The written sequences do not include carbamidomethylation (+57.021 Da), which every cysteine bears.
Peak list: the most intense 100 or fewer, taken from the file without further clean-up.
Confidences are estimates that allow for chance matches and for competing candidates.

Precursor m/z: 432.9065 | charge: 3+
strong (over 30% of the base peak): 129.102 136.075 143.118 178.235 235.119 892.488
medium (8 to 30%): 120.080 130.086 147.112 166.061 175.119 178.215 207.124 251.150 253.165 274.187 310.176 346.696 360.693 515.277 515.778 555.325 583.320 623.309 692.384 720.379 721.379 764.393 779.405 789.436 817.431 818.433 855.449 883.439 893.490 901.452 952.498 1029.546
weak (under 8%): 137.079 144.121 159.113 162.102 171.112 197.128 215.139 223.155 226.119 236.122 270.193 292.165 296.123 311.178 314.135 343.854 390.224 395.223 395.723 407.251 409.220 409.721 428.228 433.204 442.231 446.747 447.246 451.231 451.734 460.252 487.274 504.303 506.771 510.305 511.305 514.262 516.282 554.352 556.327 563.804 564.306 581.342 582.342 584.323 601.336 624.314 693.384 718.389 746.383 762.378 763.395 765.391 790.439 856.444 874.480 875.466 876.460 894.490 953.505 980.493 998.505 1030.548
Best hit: GIPHLRPSEYK (prob. 99%)
Monoisotopic mass: 1295.6986 Da | Precursor error: -0.7 ppm | Explained intensity: 45% | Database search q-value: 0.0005 | Order taken from the database: G1-I2, P7-E9
Peak labels:
* 129.102 = y1-H2O
* 130.086 = y1-NH3
* 136.075 = Y immonium
* 137.079 = Y immonium isotope
* 143.118 = a2
* 144.121 = a2 isotope
* 147.112 = y1
* 171.112 = b2
* 292.165 = y2-H2O
* 296.123 = internal PSE-H2O
* 310.176 = y2
* 311.178 = y2 isotope
* 314.135 = internal PSE
* 343.854 = y8(3+)
* 407.251 = internal HLR
* 446.747 = y7(2+)
* 447.246 = y7(2+) isotope
* 504.303 = internal PHLR
* 515.277 = y8(2+)
* 515.778 = y8(2+) isotope
* 516.282 = y8(2+) 2nd isotope
* 563.804 = y9(2+)
* 564.306 = y9(2+) isotope
* 623.309 = y5
* 624.314 = y5 isotope
* 762.378 = y6-NH3
* 779.405 = y6
* 874.480 = y7-H2O
* 875.466 = y7-NH3
* 892.488 = y7
* 893.490 = y7 isotope
* 894.490 = y7 2nd isotope
* 1029.546 = y8
* 1030.548 = y8 isotope

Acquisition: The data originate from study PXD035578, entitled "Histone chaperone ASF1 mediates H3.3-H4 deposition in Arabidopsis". Sample from Arabidopsis thaliana. The sample: strain: Col-0; method: IP-MS, 140 min gradient, Orbitrap. Enzyme: trypsin. Fragmented by HCD.